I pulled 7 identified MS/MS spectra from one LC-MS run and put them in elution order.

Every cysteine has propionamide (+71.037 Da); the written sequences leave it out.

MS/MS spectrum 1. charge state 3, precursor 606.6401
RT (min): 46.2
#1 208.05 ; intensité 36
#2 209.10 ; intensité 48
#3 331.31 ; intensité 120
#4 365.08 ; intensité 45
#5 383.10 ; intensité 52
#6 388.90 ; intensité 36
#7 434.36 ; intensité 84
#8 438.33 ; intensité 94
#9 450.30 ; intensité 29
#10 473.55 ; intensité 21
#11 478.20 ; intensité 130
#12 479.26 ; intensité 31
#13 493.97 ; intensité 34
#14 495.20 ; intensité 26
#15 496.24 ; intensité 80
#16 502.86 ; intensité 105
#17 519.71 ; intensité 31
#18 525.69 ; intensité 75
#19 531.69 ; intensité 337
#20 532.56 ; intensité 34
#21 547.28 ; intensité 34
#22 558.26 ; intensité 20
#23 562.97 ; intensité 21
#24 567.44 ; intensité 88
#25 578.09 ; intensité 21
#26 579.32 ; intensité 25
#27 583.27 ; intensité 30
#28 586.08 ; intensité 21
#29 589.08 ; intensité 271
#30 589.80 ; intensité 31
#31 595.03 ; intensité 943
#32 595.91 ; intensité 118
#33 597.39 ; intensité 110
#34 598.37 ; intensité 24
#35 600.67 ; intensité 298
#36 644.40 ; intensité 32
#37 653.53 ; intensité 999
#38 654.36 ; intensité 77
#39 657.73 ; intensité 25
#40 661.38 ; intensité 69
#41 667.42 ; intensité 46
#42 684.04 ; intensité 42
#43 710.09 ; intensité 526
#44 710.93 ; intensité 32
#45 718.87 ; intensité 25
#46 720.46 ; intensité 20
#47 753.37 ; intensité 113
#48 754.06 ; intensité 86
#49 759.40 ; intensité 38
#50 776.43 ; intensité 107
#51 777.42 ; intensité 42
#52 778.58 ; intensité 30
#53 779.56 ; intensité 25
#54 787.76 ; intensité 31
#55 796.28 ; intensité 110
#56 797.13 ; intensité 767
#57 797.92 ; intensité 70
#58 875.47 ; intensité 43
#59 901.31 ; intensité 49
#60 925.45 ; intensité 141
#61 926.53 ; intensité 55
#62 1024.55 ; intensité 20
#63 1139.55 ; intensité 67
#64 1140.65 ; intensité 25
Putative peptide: QPSSLTAEEVDNIMKR (99%)
Modified residues: none
Chemical formula: C75H128N22O28S
Fragment ions: b2-H2O+ 208.05 | b2-NH3+ 209.10 | y5++ 331.31 | y3+ 434.36 | y7++ 438.33 | b5-NH3+ 496.24 | y8++ or y13+++ 502.86 | y14+++ 531.69 | y4+ 547.28 | y9++ 567.44 | b11++ 579.32 | b6-NH3+ 597.39 | b6-NH3+ 13C 598.37 | precursor-H2O+++ 600.67 | y11++ 653.53 | y5+ 661.38 | b7-H2O+ 667.42 | y12++ 710.09 | y13++ 753.37 | y6-NH3+ 759.40 | y6+ 776.43 | y6+ 13C 777.42 | y14++ 797.13 | y7+ 875.47 | b9-H2O+ 925.45 | b9-H2O+ 13C 926.53 | b10-H2O+ 1024.55 | b11-H2O+ 1139.55 | b11-H2O+ 13C 1140.65

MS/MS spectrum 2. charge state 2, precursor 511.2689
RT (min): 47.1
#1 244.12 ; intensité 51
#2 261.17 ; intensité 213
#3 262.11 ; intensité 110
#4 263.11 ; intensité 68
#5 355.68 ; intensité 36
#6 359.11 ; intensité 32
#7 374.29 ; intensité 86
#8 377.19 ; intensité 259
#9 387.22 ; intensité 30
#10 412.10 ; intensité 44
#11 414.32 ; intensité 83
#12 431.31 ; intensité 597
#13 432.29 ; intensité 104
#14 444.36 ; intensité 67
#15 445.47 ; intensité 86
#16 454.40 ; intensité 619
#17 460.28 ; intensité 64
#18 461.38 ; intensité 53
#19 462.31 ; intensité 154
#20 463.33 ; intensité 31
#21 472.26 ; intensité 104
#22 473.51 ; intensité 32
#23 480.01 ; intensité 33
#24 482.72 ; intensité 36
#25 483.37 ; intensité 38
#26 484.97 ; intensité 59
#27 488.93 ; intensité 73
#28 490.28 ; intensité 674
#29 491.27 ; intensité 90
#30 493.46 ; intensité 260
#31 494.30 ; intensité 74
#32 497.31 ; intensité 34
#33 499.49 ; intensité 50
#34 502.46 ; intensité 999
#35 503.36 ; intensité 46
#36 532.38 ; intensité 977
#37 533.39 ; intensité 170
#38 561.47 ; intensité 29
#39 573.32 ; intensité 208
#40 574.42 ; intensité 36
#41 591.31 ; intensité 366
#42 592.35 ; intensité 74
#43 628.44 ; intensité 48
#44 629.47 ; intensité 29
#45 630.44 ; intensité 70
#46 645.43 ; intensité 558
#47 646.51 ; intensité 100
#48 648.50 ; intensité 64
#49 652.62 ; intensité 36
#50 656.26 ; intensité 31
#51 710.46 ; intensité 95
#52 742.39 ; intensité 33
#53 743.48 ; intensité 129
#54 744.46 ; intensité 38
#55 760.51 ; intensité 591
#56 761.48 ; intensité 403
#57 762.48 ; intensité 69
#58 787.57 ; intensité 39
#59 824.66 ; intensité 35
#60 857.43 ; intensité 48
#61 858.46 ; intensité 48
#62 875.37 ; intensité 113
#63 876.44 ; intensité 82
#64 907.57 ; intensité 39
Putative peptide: GGFDLTGLNK (99%)
Modified residues: none
Chemical formula: C45H72N12O15
Fragment ions: y2+ 261.17 | b3+ 262.11 | b4-H2O+ 359.11 | y3+ 374.29 | b4+ 377.19 | y4-NH3+ 414.32 | y4+ 431.31 | y4+ 13C 432.29 | y8-H2O++ 445.47 | y8++ 454.40 | a5+ 462.31 | b5-H2O+ 472.26 | b5+ 490.28 | b5+ 13C 491.27 | precursor-H2O++ 502.46 | y5+ 532.38 | y5+ 13C 533.39 | b6-H2O+ 573.32 | b6-H2O+ 13C 574.42 | b6+ 591.31 | b6+ 13C 592.35 | y6-NH3+ 628.44 | y6+ 645.43 | y6+ 13C 646.51 | y7-H2O+ 742.39 | y7-NH3+ or b8-H2O+ 743.48 | y7+ 760.51 | b9-H2O+ 857.43 | b9+ 875.37 | y8+ 907.57

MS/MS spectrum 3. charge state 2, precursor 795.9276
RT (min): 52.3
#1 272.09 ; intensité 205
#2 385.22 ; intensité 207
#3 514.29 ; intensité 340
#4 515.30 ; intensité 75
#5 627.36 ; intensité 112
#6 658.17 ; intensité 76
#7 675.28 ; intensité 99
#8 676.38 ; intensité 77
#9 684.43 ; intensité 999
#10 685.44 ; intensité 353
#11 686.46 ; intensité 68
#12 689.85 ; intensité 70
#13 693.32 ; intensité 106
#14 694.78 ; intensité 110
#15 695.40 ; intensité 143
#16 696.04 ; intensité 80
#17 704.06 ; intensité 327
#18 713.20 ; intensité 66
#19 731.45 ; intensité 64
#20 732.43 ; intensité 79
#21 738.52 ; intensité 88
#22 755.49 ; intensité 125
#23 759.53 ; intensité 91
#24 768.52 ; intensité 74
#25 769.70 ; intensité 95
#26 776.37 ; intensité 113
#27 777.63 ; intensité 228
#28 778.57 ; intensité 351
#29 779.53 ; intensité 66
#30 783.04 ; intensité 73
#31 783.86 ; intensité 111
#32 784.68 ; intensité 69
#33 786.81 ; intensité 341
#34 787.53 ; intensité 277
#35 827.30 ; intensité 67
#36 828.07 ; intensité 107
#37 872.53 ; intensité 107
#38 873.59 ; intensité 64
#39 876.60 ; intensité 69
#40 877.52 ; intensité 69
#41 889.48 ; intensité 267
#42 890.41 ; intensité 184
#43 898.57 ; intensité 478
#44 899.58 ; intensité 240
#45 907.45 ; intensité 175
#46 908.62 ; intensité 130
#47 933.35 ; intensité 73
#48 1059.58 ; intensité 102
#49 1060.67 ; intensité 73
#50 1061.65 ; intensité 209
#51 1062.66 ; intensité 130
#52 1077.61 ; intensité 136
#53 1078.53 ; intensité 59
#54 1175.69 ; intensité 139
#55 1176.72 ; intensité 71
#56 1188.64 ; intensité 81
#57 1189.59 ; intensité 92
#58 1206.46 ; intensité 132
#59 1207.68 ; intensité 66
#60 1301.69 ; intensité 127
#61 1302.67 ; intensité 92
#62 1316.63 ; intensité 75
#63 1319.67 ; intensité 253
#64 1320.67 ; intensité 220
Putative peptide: LASGSNYTIGLEIPR (99%)
Modified residues: none
Chemical formula: C70H115N19O23
Fragment ions: y2+ or b3+ 272.09 | y3+ 385.22 | y4+ 514.29 | y4+ 13C 515.30 | y5+ 627.36 | b7-H2O+ 675.28 | y6+ 684.43 | y6+ 13C 685.44 | b7+ 693.32 | y13++ 704.06 | b8-H2O+ 776.37 | precursor-H2O++ 786.81 | b9-H2O+ 889.48 | y8+ 898.57 | y8+ 13C 899.58 | b9+ 907.45 | b9+ 13C 908.62 | b11-H2O+ 1059.58 | y9+ 1061.65 | y9+ 13C 1062.66 | b11+ 1077.61 | b11+ 13C 1078.53 | y10+ 1175.69 | y10+ 13C 1176.72 | b12-H2O+ 1188.64 | b12-NH3+ 1189.59 | b12+ 1206.46 | b13-H2O+ or y12-H2O+ 1301.69 | y12+ or b13+ 1319.67

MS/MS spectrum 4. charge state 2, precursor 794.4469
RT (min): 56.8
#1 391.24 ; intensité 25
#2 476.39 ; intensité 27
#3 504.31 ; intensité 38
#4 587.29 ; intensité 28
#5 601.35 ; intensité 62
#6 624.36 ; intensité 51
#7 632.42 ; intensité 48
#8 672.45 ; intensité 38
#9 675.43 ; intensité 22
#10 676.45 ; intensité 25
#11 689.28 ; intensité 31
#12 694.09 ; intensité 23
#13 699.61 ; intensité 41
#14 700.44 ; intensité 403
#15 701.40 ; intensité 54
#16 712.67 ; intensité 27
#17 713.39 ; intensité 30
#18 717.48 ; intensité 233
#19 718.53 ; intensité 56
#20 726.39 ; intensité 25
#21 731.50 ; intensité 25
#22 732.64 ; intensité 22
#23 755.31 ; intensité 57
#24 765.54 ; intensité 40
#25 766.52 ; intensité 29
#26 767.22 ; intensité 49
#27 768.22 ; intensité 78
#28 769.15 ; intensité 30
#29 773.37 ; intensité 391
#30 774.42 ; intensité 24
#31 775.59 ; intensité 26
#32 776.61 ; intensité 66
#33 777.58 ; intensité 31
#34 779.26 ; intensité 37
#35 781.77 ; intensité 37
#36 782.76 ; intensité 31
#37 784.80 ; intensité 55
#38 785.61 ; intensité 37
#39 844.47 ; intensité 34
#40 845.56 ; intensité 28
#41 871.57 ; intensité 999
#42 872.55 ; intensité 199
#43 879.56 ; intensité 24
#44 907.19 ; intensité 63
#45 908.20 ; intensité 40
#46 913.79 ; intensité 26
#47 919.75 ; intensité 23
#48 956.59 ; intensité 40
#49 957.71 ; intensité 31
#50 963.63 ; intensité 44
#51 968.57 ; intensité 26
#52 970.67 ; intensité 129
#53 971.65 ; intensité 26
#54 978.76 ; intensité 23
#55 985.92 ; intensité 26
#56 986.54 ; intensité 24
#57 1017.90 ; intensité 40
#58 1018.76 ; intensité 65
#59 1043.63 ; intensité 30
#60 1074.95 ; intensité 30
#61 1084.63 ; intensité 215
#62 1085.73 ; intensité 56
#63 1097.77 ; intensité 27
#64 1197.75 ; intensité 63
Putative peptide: GGYLLNVPAASISVAR (99%)
Modified residues: none
Chemical formula: C71H118N20O21
Fragment ions: b4+ 391.24 | a5+ 476.39 | b5+ 504.31 | b6-NH3+ 601.35 | y6+ 632.42 | b7-NH3+ 700.44 | b7-NH3+ 13C 701.40 | b7+ 717.48 | b7+ 13C 718.53 | y9+ 871.57 | y9+ 13C 872.55 | b10+ 956.59 | b10+ 13C 957.71 | y10+ 970.67 | y10+ 13C 971.65 | b11+ 1043.63 | y11+ 1084.63 | y11+ 13C 1085.73 | y12+ 1197.75

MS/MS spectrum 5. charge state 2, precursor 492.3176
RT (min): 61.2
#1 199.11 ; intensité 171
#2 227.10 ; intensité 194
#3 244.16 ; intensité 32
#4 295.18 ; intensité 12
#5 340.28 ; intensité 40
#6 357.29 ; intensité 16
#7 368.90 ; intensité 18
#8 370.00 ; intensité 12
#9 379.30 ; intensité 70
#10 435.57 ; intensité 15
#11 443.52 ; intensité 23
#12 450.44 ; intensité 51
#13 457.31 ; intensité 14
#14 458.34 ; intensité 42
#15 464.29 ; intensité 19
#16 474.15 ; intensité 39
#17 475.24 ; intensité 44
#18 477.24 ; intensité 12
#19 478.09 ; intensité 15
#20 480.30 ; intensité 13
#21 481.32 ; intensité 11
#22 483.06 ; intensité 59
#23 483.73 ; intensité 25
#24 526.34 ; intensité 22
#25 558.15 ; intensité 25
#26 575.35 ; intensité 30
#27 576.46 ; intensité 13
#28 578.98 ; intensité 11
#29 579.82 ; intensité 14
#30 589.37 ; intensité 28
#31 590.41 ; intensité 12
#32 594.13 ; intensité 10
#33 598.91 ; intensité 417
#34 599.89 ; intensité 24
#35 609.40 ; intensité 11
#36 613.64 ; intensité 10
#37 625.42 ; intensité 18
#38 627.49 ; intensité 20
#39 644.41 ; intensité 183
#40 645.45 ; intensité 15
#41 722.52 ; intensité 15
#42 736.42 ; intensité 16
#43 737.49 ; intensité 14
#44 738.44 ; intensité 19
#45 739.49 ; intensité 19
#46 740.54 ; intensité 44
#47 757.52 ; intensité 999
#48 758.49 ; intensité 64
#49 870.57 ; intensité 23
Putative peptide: LILWTLPK (99%)
Modified residues: none
Chemical formula: C50H82N10O10
Fragment ions: a2+ 199.11 | b2+ or y2-NH3+ 227.10 | y2+ 244.16 | y6++ 379.30 | y4+ 458.34 | b4+ 526.34 | y5+ 644.41 | y5+ 13C 645.45 | b6+ 740.54 | y6+ 757.52 | y6+ 13C 758.49 | y7+ 870.57

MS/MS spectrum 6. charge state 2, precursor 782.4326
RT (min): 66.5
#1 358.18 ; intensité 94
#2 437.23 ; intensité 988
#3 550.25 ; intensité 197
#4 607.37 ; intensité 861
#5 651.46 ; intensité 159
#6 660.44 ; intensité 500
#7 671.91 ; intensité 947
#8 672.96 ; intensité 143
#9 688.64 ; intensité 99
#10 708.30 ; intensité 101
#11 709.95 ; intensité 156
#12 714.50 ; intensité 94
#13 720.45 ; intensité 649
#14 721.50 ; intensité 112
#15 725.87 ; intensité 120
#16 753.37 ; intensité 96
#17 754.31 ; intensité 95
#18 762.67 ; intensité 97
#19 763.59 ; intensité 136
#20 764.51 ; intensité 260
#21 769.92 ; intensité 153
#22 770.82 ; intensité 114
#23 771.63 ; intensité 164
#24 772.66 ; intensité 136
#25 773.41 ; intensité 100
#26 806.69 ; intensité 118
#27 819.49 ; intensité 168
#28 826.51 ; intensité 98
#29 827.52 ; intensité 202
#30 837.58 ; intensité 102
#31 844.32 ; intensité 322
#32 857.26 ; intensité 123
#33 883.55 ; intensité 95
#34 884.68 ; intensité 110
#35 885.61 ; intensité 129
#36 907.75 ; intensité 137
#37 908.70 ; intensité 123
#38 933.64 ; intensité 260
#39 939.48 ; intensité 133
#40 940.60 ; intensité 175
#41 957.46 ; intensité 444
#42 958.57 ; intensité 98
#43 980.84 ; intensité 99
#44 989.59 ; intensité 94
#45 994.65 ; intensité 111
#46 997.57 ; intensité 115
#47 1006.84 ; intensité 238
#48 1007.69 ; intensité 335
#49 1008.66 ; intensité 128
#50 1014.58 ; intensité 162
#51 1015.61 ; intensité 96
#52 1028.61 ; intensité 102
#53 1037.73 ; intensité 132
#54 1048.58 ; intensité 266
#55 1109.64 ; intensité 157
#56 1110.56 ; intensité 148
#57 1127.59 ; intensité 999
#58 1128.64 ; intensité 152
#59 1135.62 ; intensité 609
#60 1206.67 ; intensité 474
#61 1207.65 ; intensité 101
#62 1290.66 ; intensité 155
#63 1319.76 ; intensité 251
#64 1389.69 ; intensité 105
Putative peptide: IMLASDNVLGIYVR (99%)
Modified residues: none
Chemical formula: C70H118N18O20S
Fragment ions: b3+ 358.18 | y3+ 437.23 | y4+ 550.25 | y5+ 607.37 | y12++ 660.44 | y6+ 720.45 | y6+ 13C 721.50 | y13++ 725.87 | precursor-H2O++ 773.41 | y7+ 819.49 | b8-H2O+ 826.51 | b8+ 844.32 | y8+ 933.64 | b9-H2O+ 939.48 | b9+ 957.46 | b9+ 13C 958.57 | b10-NH3+ 997.57 | b10+ 1014.58 | b10+ 13C 1015.61 | y9+ 1048.58 | b11-H2O+ 1109.64 | b11+ 1127.59 | b11+ 13C 1128.64 | y10+ 1135.62 | y11+ 1206.67 | y11+ 13C 1207.65 | b12+ 1290.66 | y12+ 1319.76 | b13+ 1389.69

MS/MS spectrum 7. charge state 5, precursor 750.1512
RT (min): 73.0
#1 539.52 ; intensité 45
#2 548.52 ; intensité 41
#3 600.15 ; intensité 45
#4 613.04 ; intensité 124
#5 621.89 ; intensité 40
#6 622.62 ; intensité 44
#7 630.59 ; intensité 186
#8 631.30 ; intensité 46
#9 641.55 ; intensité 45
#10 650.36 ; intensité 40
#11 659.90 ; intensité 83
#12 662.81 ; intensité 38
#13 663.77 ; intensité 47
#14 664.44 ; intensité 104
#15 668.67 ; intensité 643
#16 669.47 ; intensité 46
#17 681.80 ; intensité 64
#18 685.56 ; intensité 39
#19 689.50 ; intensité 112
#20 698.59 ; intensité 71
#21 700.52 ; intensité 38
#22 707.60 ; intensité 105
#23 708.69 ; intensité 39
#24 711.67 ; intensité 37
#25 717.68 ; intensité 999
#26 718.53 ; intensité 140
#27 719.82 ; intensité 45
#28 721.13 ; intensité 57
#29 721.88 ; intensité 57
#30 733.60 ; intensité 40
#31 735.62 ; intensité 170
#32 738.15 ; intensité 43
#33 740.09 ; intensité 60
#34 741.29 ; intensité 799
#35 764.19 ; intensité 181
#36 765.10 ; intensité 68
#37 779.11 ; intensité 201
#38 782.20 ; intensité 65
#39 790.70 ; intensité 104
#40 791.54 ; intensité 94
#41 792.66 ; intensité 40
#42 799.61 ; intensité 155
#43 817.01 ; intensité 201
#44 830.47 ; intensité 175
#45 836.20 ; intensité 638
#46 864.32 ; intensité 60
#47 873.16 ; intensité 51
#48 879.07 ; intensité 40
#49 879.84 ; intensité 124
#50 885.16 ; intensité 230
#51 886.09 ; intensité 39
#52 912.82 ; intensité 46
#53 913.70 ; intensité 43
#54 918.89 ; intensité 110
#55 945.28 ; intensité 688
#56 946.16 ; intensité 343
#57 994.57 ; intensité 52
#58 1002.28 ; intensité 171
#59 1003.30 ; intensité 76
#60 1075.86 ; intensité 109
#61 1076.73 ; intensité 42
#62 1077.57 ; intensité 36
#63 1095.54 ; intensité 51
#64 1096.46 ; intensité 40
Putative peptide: YYHVNADMTFGNLAFNPDDYHAAVDEVIAAM[Oxidation]KK (90%)
Modified residues: oxidation on M31
Chemical formula: C168H244N42O52S2
Fragment ions: y17+++ 630.59 | y18+++ 668.67 | b12++ 707.60 | y19+++ 717.68 | y20+++ 741.29 | b13++ 764.19 | y21+++ 779.11 | b14++ 799.61 | y22+++ 817.01 | y23+++ 836.20 | y24+++ 885.16 | y17++ 945.28 | y18++ 1002.28 | y19++ 1075.86 | b9+ 1095.54 | b9+ 13C 1096.46

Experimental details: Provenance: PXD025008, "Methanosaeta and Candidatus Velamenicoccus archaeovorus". The sample: run type: fraction series; organism: Methanosaeta and Candidatus Velamenicoccus archaeovorus (enrichment culture); material: cells; medium: methanogenic medium with limonene as carbon source; fraction: gel slice 10. The sample was digested using trypsin. The measurements used LTQ Orbitrap Velos as the mass spectrometer and CID for fragmentation. Fragments were measured at unit resolution, so match them within 0.5 m/z.